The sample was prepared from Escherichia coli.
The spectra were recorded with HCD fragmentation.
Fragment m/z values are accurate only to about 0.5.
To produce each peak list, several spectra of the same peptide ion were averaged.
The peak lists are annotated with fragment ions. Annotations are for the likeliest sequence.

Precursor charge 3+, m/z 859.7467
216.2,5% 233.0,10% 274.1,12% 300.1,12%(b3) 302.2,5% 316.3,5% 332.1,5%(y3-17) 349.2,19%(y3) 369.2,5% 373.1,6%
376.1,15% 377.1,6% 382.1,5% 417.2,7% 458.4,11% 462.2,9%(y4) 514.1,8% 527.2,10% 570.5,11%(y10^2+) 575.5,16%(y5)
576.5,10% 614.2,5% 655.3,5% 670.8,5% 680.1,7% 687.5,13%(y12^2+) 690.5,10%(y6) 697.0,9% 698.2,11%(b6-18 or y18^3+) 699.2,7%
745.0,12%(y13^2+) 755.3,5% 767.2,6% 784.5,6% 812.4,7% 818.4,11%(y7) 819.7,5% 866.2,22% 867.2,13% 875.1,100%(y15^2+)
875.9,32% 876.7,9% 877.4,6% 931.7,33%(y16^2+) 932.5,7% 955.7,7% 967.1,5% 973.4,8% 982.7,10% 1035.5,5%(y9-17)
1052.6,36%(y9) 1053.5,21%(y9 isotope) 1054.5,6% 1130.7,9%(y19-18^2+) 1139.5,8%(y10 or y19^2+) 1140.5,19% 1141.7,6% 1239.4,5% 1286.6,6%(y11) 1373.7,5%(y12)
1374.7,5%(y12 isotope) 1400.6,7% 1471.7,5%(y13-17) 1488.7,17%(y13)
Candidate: LADWETLPYDSFSPHQDIISSR (very high)
Molecular formula: C116H169N29O38; Theoretical neutral mass: 2576.2183 Da; Share of listed intensity explained: 52%; Protein: Transcription-repair-coupling factor (mfd, P30958); Organism: Escherichia coli; Order taken from the database: L1-D3, W4-T6, P8-Y9, P14-H15, S20-R22